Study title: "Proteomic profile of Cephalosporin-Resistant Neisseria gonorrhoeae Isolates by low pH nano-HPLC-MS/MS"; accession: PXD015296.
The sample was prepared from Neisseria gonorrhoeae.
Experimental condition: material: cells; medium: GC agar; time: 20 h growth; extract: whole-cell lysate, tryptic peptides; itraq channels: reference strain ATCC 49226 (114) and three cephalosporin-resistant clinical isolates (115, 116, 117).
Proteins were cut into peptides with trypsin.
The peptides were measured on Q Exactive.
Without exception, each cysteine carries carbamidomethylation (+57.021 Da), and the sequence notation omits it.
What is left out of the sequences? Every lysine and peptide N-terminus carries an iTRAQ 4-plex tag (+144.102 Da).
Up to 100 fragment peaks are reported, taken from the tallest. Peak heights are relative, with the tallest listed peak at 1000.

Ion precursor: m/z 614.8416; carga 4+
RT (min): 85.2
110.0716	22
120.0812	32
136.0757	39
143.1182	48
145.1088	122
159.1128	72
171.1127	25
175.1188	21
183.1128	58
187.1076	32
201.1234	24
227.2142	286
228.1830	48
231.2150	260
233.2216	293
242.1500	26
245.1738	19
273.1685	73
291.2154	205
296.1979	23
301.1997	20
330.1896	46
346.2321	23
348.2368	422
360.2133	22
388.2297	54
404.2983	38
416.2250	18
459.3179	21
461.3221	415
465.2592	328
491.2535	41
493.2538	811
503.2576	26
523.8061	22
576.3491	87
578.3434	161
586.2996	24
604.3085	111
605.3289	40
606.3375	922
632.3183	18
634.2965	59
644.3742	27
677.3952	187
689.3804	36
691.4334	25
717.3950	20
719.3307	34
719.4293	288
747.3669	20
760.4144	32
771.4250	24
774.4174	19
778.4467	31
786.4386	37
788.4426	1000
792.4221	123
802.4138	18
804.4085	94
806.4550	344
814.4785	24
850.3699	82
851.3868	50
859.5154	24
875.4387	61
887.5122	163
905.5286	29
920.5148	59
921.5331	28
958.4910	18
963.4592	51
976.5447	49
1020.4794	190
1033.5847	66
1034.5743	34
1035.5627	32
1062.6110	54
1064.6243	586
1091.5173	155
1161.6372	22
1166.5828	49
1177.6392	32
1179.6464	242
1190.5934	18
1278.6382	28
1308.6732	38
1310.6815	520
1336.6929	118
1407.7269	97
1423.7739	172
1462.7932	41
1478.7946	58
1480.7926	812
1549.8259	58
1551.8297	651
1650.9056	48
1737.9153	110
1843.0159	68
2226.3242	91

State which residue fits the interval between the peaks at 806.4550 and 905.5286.
Delta = 99.0736; match: valine (V) (residue mass 99.0684).

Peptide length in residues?
Residues: 19.

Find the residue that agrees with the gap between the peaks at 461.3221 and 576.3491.
The gap amounts to 115.0270; the matching residue is aspartate (D) at residue mass 115.0269.

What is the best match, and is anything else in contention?
QGYILSVAGLMDKDTDIGK
Assignment confidence: high, 99%

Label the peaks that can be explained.
788.4426 = b6-H2O; 606.3375 = b4; 1480.7926 = y11; 493.2538 = b3; 1551.8297 = y12; 1064.6243 = y7; 1310.6815 = y9; 348.2368 = y2; 461.3221 = y3; 806.4550 = b6; 465.2592 = a3; 1179.6464 = y8; 291.2154 = y1; 677.3952 = y5; 1423.7739 = y10; 887.5122 = b7-H2O; 578.3434 = a4; 792.4221 = y6; 145.1088 = whole tag; 604.3085 = int. DKDT; 576.3491 = y4; 273.1685 = b1; 159.1128 = int. SV-CO; 1033.5847 = b9; 634.2965 = int. MDKD; 183.1128 = int. LS-H2O; 388.2297 = int. DK; 143.1182 = int. VA-CO; 1650.9056 = y13; 330.1896 = b2; 1462.7932 = y11-H2O; 136.0757 = imm(Y); 187.1076 = int. SV; 905.5286 = b7; 242.1500 = int. AGL; 503.2576 = int. DKD; 171.1127 = int. VA; 201.1234 = int. LS; 523.8061 = y7-H2O^2; 1161.6372 = y8-H2O; 245.1738 = a1; 774.4174 = y6-H2O

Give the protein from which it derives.
Na(+)-translocating NADH-quinone reductase subunit C (nqrC, A0A1D3IP40), residues 48 to 66 (not unique: other genes encoding it, 1).

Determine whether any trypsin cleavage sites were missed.
The enzyme failed to cut after K13, giving a count of 1.

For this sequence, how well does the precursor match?
With a calculated m/z of 614.8412, the error comes to +0.6 ppm.

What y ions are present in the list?
y1, y2, y3, y4, y5, y6, y7, y8, y9, y10, y11, y12 and y13.